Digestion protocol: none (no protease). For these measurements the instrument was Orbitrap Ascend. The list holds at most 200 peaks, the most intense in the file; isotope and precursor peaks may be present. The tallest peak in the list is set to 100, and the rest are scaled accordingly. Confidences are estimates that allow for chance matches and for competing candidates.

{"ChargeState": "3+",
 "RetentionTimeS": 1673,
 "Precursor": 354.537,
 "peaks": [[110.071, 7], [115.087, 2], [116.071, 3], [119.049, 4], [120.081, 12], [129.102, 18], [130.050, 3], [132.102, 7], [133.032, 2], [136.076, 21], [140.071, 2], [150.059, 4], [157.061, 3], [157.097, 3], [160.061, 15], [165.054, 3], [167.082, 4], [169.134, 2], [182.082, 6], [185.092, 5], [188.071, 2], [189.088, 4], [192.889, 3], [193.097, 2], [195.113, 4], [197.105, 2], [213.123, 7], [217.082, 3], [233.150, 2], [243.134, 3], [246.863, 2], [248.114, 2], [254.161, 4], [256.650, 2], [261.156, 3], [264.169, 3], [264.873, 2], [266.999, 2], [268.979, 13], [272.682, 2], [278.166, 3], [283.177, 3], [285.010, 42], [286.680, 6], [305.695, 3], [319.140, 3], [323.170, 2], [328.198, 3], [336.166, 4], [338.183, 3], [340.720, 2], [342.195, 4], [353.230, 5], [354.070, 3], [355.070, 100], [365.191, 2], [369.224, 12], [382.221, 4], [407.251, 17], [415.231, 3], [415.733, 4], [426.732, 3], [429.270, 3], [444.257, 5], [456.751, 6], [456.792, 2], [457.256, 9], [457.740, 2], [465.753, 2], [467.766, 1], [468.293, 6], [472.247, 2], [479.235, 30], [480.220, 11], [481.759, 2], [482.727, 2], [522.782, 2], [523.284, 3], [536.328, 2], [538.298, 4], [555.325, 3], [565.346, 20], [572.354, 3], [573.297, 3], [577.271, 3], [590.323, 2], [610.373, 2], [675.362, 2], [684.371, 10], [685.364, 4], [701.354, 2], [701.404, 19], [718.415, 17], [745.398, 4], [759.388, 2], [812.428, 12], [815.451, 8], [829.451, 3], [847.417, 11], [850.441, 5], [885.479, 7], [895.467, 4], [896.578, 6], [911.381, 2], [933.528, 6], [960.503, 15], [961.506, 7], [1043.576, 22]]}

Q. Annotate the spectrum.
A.
y1: 132.102
y2: 233.150
b5: 572.354
b5^2: 286.680
b7: 829.451
b7^2: 415.231
b8^2: 465.753
b2-NH3: 213.123
b3-NH3: 369.224
b5-NH3: 555.325
b5-NH3^2: 278.166
b6-NH3: 684.371
b6-H2O^2: 342.195
b7-NH3: 812.428
b8-H2O^2: 456.751

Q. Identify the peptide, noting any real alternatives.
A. KTRSVEQTL
Posterior probability: 98%